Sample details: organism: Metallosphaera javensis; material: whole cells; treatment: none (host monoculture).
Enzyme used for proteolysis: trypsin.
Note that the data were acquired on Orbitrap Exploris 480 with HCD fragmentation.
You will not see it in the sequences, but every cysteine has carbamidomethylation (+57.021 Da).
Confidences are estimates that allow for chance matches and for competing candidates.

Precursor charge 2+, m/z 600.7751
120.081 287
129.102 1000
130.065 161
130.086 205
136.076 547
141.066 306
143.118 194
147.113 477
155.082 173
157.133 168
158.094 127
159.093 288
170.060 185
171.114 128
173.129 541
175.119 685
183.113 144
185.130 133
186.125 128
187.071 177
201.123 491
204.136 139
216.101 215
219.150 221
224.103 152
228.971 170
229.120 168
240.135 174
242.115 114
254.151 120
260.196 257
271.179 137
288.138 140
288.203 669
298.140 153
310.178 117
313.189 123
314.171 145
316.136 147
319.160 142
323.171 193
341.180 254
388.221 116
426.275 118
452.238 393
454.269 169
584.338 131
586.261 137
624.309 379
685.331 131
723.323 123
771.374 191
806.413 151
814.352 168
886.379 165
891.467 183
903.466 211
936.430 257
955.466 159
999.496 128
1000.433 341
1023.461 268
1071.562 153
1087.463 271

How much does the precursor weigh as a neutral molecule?
It is 1199.536 Da, since (m/z − 1.00728) × 2 gives that value.

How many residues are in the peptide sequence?
10 amino acid residues.

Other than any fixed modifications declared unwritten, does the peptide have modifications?
Yes, the peptide carries oxidation on M7.

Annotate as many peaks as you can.
129.10: y1-H2O, 130.09: y1-NH3, 136.08: immonium Y, 147.11: y1, 173.13: a2, 183.11: b2-H2O, 201.12: b2, 240.14: b3-H2O, 310.18: y2, 586.26: y4, 685.33: y5, 936.43: y8-CH4SO, 1000.43: y8, 1023.46: y9-CH4SO, 1087.46: y9

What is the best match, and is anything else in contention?
1) LSGEEVM(ox)EYK	99%

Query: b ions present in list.
b2.

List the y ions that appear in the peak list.
y1, y2, y4, y5, y8 and y9.